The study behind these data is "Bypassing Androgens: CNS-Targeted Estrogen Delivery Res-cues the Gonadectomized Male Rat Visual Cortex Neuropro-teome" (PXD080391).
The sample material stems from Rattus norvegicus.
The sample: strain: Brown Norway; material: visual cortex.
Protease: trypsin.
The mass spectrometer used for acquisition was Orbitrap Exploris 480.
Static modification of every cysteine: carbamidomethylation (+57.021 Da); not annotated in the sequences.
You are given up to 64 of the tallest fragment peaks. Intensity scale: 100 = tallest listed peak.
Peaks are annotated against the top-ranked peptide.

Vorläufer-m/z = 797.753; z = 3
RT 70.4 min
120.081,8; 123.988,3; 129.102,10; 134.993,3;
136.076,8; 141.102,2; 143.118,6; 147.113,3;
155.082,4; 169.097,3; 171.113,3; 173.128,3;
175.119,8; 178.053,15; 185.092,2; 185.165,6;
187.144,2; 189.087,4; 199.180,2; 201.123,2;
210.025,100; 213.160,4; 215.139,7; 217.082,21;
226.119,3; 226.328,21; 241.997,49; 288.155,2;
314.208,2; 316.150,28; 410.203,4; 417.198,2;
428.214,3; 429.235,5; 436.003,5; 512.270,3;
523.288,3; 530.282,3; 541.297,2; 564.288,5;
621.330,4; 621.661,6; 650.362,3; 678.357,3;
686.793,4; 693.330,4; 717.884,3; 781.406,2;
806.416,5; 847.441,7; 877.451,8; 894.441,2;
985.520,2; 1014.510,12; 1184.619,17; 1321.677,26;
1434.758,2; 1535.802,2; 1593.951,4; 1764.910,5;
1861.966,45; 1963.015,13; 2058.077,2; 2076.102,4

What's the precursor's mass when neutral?
Evaluating 3 × (m/z − 1.00728) gives 2390.237 Da.

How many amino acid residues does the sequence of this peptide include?
23 residues.

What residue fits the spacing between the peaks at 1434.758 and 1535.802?
The gap amounts to 101.044; the matching residue is threonine (T) at residue mass 101.048.

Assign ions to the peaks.
175.119	y1 +R
564.288	y5
693.330	y6 +E
806.416	y7 +L
877.451	y8 +A
1014.510	y9 +H
1184.619	y11 +GL
1321.677	y12 +H
1434.758	y13 +I
717.884	y13++
1535.802	y14 +T
847.441	y16++ +GT
1764.910	y17 +A
1861.966	y18 +P
1963.015	y19 +T
2076.102	y20 +L
217.082	b2 +TD
316.150	b3 +V
429.235	b4 +L
530.282	b5 +T
2058.077	y20-H2O
512.270	b5-H2O
189.087	a2
288.155	a3
141.102	internal PA-CO
143.118	internal GL-CO
169.097	internal PA
171.113	internal GL
185.165	internal VL-CO
187.144	internal LT-CO
213.160	internal VL
215.139	internal LT
226.119	internal PAG
314.208	internal VLT
428.214	internal LEQG
541.297	internal PAGTTI
120.081	imm(F)

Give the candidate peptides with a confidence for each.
{"TDVLTPAGTTIHGLHALEQGGFR": "99%"}

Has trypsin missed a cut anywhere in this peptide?
Missed sites: 0.

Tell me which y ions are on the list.
y1, y5, y6, y7, y8, y9, y11, y12, y13, y14, y16, y17, y18, y19 and y20.

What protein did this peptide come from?
Pyrroline-5-carboxylate reductase 3 (Pycr3, Q5PQJ6), residues 232 to 254.

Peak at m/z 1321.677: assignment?
m/z 1321.677 is assigned as y12, that is, the last 12 residues (HGLHALEQGGFR), charge 1+.